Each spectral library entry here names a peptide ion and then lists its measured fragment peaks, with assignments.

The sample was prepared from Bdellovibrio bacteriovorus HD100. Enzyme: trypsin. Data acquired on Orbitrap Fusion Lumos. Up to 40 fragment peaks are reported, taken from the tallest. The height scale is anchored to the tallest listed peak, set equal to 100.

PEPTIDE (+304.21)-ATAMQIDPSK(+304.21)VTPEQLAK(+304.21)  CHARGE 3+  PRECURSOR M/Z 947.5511
- 226.775 6
- 226.799 7
- 226.810 35
- 226.827 100
- 226.841 6
- 230.170 7
- 233.180 12
- 237.529 5
- 305.214 14 (tag ion)
- 348.256 7 (a1)
- 376.251 13 (b1)
- 419.254 6
- 451.318 28 (y1)
- 477.299 9 (b2)
- 484.270 5
- 522.356 23 (y2)
- 548.336 16 (b3)
- 615.644 5
- 635.441 10 (y3)
- 679.376 20 (b4)
- 745.275 9
- 763.502 7 (y4)
- 807.435 19 (b5)
- 817.516 11
- 826.466 12 (b10(2+))
- 846.478 6
- 876.004 9 (b11(2+))
- 903.550 54 (y11(2+))
- 926.524 23 (b12(2+))
- 989.588 36 (y6)
- 1035.545 64 (b7)
- 1090.641 19 (y7)
- 1160.641 7
- 1259.826 5
- 1340.756 26
- 1342.278 5
- 1351.139 6
- 1646.961 8
- 1733.911 15
- 2736.143 6
Certainty: very strong, 99%

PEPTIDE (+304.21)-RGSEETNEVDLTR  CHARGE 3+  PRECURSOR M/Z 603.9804
- 175.119 28 (y1)
- 226.822 100
- 231.163 7 (b1(2+))
- 259.141 8 (y2-17)
- 305.215 8 (tag ion)
- 379.536 7
- 389.250 72 (y3)
- 418.231 6
- 432.230 7 (b5(2+))
- 451.320 7
- 477.075 8
- 504.276 18 (y4)
- 539.776 16 (b7(2+))
- 589.303 15
- 590.302 15
- 595.784 11 (b8-17(2+))
- 598.305 11 (precursor-17(3+))
- 621.354 9
- 653.833 9 (b9(2+))
- 711.345 77 (b10(2+))
- 717.385 9 (b4-17)
- 732.393 14 (y6)
- 745.433 13
- 762.233 7
- 816.386 23
- 824.898 55
- 825.396 65
- 827.409 23
- 827.909 40
- 828.407 48
- 838.893 16
- 846.430 25 (y7)
- 947.480 14 (y8)
- 1046.561 13
- 1076.527 9 (y9)
- 1155.969 7
- 1260.550 13
- 1349.626 10 (y12)
- 1350.605 9
- 1564.464 9
Certainty: very strong, 99%

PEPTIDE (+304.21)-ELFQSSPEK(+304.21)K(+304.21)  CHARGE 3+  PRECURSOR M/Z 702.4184
- 226.816 18
- 226.832 7
- 230.170 15
- 232.176 6
- 233.180 10
- 305.214 9 (tag ion)
- 388.288 6
- 406.261 7 (a1)
- 434.257 42 (b1)
- 442.314 8 (y2(2+))
- 451.320 23 (y1)
- 547.341 32 (b2)
- 555.362 31 (y4(2+))
- 598.878 8 (y5(2+))
- 642.393 13 (y6(2+))
- 666.414 6 (a3)
- 694.409 29 (b3)
- 696.414 7 (precursor-18(3+))
- 706.423 8 (y7(2+))
- 779.955 12 (y8(2+))
- 822.469 20 (b4)
- 827.969 13 (b9(2+))
- 836.498 13 (y9(2+))
- 836.988 6
- 883.620 6 (y2)
- 891.487 6 (b5-18)
- 909.500 18 (b5)
- 972.558 100
- 975.064 48
- 996.531 16 (b6)
- 1109.719 24 (y4)
- 1123.649 6
- 1196.745 9 (y5)
- 1222.622 7 (b8)
- 1283.781 10 (y6)
- 1782.968 36
- 1784.965 24
- 1793.001 19
- 1795.007 19
- 1796.999 16
Certainty: very strong, 99%

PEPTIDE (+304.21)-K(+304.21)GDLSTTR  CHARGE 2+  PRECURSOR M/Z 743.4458
- 226.810 2
- 226.826 11
- 230.170 3
- 233.181 3
- 276.166 2 (y2)
- 305.214 2 (tag ion)
- 455.285 5
- 464.245 3 (y4)
- 533.302 2
- 555.346 2 (b5(2+))
- 559.322 2 (y5-18)
- 577.330 58 (y5)
- 605.868 2 (b6(2+))
- 656.391 2 (b7(2+))
- 665.399 3
- 674.343 2 (y6-18)
- 675.330 2 (y6-17)
- 713.429 8
- 721.436 8
- 734.442 14 (precursor-18(2+))
- 734.935 25 (precursor-17(2+))
- 737.515 4 (b1)
- 749.374 5 (y7)
- 909.565 27 (b3)
- 1109.683 2 (b5)
- 1168.649 2
- 1181.682 2
- 1253.716 8
- 1256.723 6
- 1264.720 2
- 1280.732 3
- 1287.746 2
- 1289.717 2
- 1295.729 2
- 1307.729 19
- 1313.751 8
- 1324.754 100
- 1329.768 35
- 1330.771 41
- 1331.769 43
Certainty: very strong, 99%